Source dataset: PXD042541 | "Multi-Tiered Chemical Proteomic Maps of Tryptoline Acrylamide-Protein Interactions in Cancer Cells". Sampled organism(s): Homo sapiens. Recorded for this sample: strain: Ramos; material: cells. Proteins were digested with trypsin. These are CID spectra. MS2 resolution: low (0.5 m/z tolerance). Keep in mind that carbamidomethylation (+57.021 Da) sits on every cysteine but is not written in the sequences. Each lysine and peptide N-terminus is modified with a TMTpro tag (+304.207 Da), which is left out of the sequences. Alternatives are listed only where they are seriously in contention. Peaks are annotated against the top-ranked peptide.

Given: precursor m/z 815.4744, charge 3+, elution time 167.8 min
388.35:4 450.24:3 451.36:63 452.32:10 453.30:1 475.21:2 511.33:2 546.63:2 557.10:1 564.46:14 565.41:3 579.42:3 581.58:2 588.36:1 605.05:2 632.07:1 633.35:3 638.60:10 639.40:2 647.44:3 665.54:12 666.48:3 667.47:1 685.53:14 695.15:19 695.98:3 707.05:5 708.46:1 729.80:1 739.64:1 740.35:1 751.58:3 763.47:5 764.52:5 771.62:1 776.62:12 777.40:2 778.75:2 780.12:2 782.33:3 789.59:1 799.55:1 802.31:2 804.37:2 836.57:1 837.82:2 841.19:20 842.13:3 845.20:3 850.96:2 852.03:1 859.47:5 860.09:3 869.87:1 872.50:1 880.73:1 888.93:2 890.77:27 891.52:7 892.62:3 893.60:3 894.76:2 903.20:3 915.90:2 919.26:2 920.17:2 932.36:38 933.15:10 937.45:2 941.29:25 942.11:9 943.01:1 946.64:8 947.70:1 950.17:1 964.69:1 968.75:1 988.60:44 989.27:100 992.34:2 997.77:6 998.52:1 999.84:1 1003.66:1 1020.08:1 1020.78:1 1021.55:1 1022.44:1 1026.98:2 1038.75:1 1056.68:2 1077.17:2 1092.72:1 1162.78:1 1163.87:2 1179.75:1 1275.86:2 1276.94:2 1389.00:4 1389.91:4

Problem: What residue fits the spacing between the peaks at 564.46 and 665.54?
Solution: The two peaks differ by 101.08; this matches threonine (T), residue mass 101.05.

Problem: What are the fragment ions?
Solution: 451.36 (y1) | 564.46 (y2) | 565.41 (y2 iso1) | 638.60 (b9^2) | 647.44 (y3-H2O) | 665.54 (y3) | 666.48 (y3 iso1) | 695.15 (b10^2) | 751.58 (b4) | 776.62 (b11^2) | 841.19 (b12^2) | 890.77 (b13^2) | 932.36 (b14-H2O^2) | 941.29 (b14^2) | 1275.86 (b9)

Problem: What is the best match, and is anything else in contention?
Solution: FGIEPNAELIYEVTLK
Confidence in the match: confident

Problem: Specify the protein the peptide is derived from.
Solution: Peptidyl-prolyl cis-trans isomerase FKBP5 (FKBP5, Q13451), residues 233 to 248.

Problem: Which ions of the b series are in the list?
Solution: b4, b9, b10, b11, b12, b13 and b14.

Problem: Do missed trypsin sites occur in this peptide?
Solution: No site was missed.

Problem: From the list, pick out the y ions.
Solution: y1, y2 and y3.